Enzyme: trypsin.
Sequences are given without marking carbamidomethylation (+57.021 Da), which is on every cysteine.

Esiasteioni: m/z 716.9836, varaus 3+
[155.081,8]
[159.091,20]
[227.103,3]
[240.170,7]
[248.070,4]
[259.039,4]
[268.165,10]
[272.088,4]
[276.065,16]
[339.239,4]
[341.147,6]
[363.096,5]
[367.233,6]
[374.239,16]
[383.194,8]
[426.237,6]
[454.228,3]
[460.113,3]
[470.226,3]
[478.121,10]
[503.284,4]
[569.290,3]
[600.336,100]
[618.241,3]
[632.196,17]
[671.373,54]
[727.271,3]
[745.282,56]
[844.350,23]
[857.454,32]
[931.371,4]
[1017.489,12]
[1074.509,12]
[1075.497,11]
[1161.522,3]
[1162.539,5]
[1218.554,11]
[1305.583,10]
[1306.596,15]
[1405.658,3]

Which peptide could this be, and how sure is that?
DCSDPGIVSGSGCWAPEGGIK
Conf.: near certain

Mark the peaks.
600.336 [y(6)], 745.282 [b(7)], 671.373 [y(7)], 857.454 [y(8)], 844.350 [b(8)], 159.091 [W immonium], 632.196 [b(6)], 374.239 [y(4)], 276.065 [b(2)], 1306.596 [y(13) M+1], 1074.509 [y(10)], 1017.489 [y(9)], 1218.554 [y(12)], 268.165 [PGI internal], 1305.583 [y(13)], 478.121 [b(4)], 383.194 [DPGI internal], 155.081 [PG internal], 367.233 [PGIV internal], 341.147 [PEGG internal], 363.096 [b(3)], 931.371 [b(9)], 248.070 [a(2)], 503.284 [y(5)], 227.103 [PE internal], 460.113 [b(4)-H2O], 1161.522 [y(11)], 454.228 [PEGGI internal], 727.271 [b(7)-H2O]

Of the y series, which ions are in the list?
y4, y5, y6, y7, y8, y9, y10, y11, y12 and y13.

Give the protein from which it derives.
Uncharacterized protein (SMACR_03622, A0A8S9A2C8), residues 115 to 135.